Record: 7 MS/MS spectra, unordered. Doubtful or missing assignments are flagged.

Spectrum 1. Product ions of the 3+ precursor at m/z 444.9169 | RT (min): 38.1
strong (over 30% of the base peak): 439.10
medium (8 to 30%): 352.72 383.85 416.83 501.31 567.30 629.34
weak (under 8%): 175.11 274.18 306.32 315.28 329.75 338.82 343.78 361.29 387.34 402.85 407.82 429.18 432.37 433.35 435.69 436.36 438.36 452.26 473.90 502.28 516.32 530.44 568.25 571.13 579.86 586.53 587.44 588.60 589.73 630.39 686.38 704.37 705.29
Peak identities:
175.11,y(1)
274.18,y(2)
352.72,b(3)^2+
383.85,y(6)^2+
387.34,y(3)
416.83,b(4)^2+
439.10,precursor-18^3+
473.90,b(5)^2+
501.31,y(4)
502.28,y(4) 13C
530.44,b(6)^2+
567.30,b(2)
568.25,b(2) 13C
579.86,b(7)^2+
629.34,y(5)
630.39,y(5) 13C
704.37,b(3)
705.29,b(3) 13C
Call: (+304.21)-FN(+0.98)HQNIVR [firm, 99%]
Explained intensity: 81%
Source protein: ALK tyrosine kinase receptor (ALK, Q9UM73)
Observed mass: 1331.729 Da
Order taken from the database: F1-N2

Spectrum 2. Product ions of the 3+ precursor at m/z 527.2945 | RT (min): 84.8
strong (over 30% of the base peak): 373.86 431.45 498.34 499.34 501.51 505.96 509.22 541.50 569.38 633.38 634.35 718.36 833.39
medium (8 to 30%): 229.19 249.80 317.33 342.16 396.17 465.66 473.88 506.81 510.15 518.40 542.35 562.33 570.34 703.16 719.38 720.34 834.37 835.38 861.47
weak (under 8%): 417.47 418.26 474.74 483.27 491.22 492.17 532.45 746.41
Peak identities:
249.80,y(4)^2+
317.33,b(4)^2+
417.47,y(7)^2+
431.45,b(6)^2+
473.88,y(8)^2+
498.34,y(4)
505.96,b(7)^2+
509.22,y(9)^2+
532.45,b(8)-18^2+
541.50,b(8)^2+
562.33,b(3)
569.38,y(5)
570.34,y(5) 13C
633.38,b(4)
634.35,b(4) 13C
703.16,b(11)^2+
718.36,y(6)
746.41,b(5)
833.39,y(7)
834.37,y(7) 13C
861.47,b(6)
Call: (+304.21)-GSLALDC(+45.99)APLLR isolated at M+1 [firm, 99%]
Explained intensity: 67%
Source protein: ALK tyrosine kinase receptor (ALK, Q9UM73)
Observed mass: 1578.862 Da (M+1 peak)
Order taken from the database: G1-L3, P9-L11

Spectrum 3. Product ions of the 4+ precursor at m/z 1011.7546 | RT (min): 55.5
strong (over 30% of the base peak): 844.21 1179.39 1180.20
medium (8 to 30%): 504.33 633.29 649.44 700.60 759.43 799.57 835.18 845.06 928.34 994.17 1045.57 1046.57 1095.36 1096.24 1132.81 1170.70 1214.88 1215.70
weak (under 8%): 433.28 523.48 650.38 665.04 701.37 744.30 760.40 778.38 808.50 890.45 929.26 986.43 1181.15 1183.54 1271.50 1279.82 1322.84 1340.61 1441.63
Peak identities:
504.33,b(2)
523.48,y(7)^2+
649.44,y(3)
650.38,y(3) 13C
700.60,b(13)^2+
759.43,b(5)
778.38,y(4)
844.21,b(16)^2+
1045.57,y(7)
1095.36,y(20)^2+
1179.39,y(22)^2+
1183.54,b(10)-17
1214.88,y(23)^2+
1271.50,b(11)
1322.84,y(25)^2+
1441.63,y(29)-18^2+
Call: (+304.21)-QAPSAPETGGAGASEAPAPTGGEDGAGAETTPVAEPTK(+304.21) isolated at M+1 [good, 90%]
Explained intensity: 56%
Source protein: Rho guanine nucleotide exchange factor 10 (ARHGEF10, O15013)
Observed mass: 4042.989 Da (M+1 peak)
Order taken from the database: Q1-A2, P3-A5, P6-A11, G12-A13, S14-E15, P17-A18, P19-T31, P32-A34, P36-K38

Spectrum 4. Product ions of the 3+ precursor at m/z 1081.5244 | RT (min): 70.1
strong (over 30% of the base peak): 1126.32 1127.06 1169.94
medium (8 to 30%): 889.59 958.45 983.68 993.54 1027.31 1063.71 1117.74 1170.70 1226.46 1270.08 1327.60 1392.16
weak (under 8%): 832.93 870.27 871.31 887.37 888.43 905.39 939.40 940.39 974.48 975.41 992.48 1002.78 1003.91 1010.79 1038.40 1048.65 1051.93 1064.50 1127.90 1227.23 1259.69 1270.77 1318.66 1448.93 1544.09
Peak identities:
832.93,y(12)^2+
887.37,b(8)-18
889.59,y(13)^2+
905.39,b(8)
983.68,y(15)^2+
992.48,b(9)
993.54,y(6)
1027.31,y(16)^2+
1126.32,y(18)^2+
1169.94,y(19)^2+
1226.46,y(20)^2+
1270.08,y(21)^2+
1327.60,y(22)^2+
1392.16,y(23)^2+
1448.93,y(24)^2+
Call: MTNNEDSLSPTSSTLSNLELDAAEK(+304.21)DR [firm, 99%]
Explained intensity: 60%
Source protein: Myocardin-related transcription factor B (MRTFB, Q9ULH7)
Observed mass: 3241.551 Da
Order taken from the database: M1-N3, P10-T11, S13-T14, S16-D21, A22-R27

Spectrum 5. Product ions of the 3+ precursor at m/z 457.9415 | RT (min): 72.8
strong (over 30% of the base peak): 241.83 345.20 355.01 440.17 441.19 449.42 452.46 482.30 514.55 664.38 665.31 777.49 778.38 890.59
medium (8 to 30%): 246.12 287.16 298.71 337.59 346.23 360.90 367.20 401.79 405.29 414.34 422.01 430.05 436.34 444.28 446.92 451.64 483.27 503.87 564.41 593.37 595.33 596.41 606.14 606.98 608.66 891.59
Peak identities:
241.83,y(4)^2+
246.12,y(2)
345.20,y(3)
355.01,y(6)^2+
436.34,b(1)
482.30,y(4)
483.27,y(4) 13C
514.55,b(6)^2+
595.33,y(5)
596.41,y(5) 13C
664.38,b(3)
665.31,b(3) 13C
777.49,b(4)
890.59,b(5)
891.59,b(5) 13C
Call: (+304.21)-MLDLLHVAR [firm, 99%]
Explained intensity: 60%
Source protein: ALK tyrosine kinase receptor (ALK, Q9UM73)
Observed mass: 1370.803 Da
Order taken from the database: L2-D3, A8-R9

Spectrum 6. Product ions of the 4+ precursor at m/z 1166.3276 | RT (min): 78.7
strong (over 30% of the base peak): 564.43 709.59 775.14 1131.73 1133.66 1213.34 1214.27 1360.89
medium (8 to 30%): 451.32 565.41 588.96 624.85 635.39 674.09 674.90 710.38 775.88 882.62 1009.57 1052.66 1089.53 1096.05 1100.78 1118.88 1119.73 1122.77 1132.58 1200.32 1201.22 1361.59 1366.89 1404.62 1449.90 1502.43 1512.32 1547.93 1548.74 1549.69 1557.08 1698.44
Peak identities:
451.32,y(1)
564.43,y(2)
565.41,y(2) 13C
588.96,b(7)^2+
635.39,y(3)
674.09,b(9)^2+
709.59,b(10)^2+
775.14,b(11)^2+
1009.57,y(7)
1052.66,b(16)^2+
1096.05,b(17)^2+
1118.88,y(20)^2+
1131.73,b(18)^2+
1200.32,y(21)^2+
1213.34,b(19)^2+
1547.93,y(28)-18^2+
1557.08,y(28)^2+
Call: (+304.21)-SNHQEFEAVAMPESLESAYPEGSQVGSEVGTVEGSTALK(+304.21) isolated at M+2 [fair, 65%]; (+304.21)-SN(+0.98)HQEFEAVAMPESLESAYPEGSQVGSEVGTVEGSTALK(+304.21) isolated at M+1 [speculative, 10%]; (+304.21)-SNHQEFEAVAMPESLESAYPEGSQ(+0.98)VGSEVGTVEGSTALK(+304.21) isolated at M+1 [speculative, 5%]
Source protein: Transcription termination factor 1 (TTF1, Q15361)
Observed mass: 4661.281 Da (M+2 peak)

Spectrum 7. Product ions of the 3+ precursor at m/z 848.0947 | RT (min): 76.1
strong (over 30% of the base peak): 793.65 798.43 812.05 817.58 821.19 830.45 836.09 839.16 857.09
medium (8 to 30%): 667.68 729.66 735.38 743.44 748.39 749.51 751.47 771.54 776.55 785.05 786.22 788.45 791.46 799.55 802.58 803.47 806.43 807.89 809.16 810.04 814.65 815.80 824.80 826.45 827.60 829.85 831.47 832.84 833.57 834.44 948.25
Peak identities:
729.66,y(13)^2+
821.19,b(13)^2+
Call: (+304.21)-DEVVAEHPDASGEEIEELLR isolated at M+1 [tentative, 50%]
Observed mass: 2541.262 Da (M+1 peak)

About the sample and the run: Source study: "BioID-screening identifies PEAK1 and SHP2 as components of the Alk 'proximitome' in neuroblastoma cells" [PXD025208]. Species of origin: Homo sapiens. Experimental condition: strain: neuroblastoma cell line expressing inducible ALK-BirA*; material: cells; extract: streptavidin pull-down of biotinylated proteins. The protease used was trypsin. The peptide ions were fragmented by CID; the mass spectrometer was Orbitrap Fusion Lumos. Fragment m/z values are accurate only to about 0.5.